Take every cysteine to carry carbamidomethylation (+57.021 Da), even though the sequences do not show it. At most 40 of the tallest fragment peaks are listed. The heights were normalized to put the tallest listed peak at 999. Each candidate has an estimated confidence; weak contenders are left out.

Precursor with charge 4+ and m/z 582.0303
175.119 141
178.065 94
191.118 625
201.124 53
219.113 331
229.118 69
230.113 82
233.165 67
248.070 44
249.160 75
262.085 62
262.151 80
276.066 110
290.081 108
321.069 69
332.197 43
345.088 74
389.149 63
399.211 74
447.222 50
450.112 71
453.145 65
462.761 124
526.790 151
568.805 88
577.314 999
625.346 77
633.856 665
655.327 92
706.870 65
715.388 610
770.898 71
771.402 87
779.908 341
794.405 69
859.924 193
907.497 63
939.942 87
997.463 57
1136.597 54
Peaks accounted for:
175.119,y1
191.118,a2
201.124,LD-CO internal
219.113,b2
229.118,LD internal
230.113,TQ internal
248.070,DC-CO internal
262.085,CE-CO internal
262.151,y2
276.066,DC internal
290.081,CE internal
321.069,CC internal
332.197,b3
389.149,LDC internal
399.211,y3
447.222,b4
450.112,CCE internal
453.145,CEY internal
462.761,y7++
526.790,y8++
568.805,y9-NH3++
577.314,y9++
625.346,y10-NH3++
633.856,y10++
655.327,y5
706.870,y11-NH3++
715.388,y11++
770.898,y12-H2O++
771.402,y12-NH3++
779.908,y12++
794.405,y6-NH3
859.924,y13++
939.942,y14++
1136.597,y9-NH3
Candidates:
  AFLDCCEYITQLRQQHSR | 99%
PTMs: only the fixed ones | Chemical formula: C98H153N31O31S2 | Mass error: +5.6 ppm | Intensity explained: 93% | Bonds covered: 14 of 17 | Stretches of unproven order: A1-F2, L12-R13

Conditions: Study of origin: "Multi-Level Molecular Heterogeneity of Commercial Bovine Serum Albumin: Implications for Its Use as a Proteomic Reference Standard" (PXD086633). The sample derives from Bos taurus. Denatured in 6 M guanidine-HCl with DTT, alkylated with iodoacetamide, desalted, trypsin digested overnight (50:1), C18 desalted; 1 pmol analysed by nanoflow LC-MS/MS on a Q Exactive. Experimental condition: material: commercial serum albumin preparation; commercial source: VWR; extract: reduced, carbamidomethylated, trypsin digest. Digestion of the proteins employed trypsin. Which instrument and fragmentation? Q Exactive and HCD.